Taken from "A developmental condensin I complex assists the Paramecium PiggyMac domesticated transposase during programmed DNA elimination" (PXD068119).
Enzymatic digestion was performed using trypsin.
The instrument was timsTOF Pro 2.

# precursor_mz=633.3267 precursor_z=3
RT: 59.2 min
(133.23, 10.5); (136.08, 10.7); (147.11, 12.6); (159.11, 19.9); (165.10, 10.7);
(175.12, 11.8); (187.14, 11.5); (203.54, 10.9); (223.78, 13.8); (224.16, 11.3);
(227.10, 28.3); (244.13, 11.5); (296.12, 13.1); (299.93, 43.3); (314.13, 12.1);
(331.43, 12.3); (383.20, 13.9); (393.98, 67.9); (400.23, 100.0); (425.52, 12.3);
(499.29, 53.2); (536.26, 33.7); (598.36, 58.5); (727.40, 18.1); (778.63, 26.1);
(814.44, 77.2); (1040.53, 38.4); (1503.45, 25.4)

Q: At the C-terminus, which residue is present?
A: That is arginine (R).

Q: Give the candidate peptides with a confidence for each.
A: SVGFQEPLPESEVVPQR, high, 99%

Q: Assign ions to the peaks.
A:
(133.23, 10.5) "n/a"; (136.08, 10.7) "n/a"; (147.11, 12.6) "n/a"; (159.11, 19.9) "a(2)"; (165.10, 10.7) "n/a";
(175.12, 11.8) "y(1)"; (187.14, 11.5) "n/a"; (203.54, 10.9) "n/a"; (223.78, 13.8) "n/a"; (224.16, 11.3) "n/a";
(227.10, 28.3) "EP internal"; (244.13, 11.5) "b(3)"; (296.12, 13.1) "n/a"; (299.93, 43.3) "n/a"; (314.13, 12.1) "n/a";
(331.43, 12.3) "n/a"; (383.20, 13.9) "y(3)-17"; (393.98, 67.9) "n/a"; (400.23, 100.0) "y(3)"; (425.52, 12.3) "n/a";
(499.29, 53.2) "y(4)"; (536.26, 33.7) "n/a"; (598.36, 58.5) "y(5)"; (727.40, 18.1) "y(6)"; (778.63, 26.1) "n/a";
(814.44, 77.2) "y(7)"; (1040.53, 38.4) "y(9)"; (1503.45, 25.4) "n/a"

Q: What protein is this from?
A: DNA/RNA-binding protein Alba-like domain-containing protein (GSPATT00032375001, A0BUC6), residues 129 to 145.

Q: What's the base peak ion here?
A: The peak at m/z 400.23 is y(3): the last 3 residues (PQR), charge 1+.

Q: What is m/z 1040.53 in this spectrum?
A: The annotation at m/z 1040.53 is y(9), which stands for the last 9 residues (PESEVVPQR), charge 1+.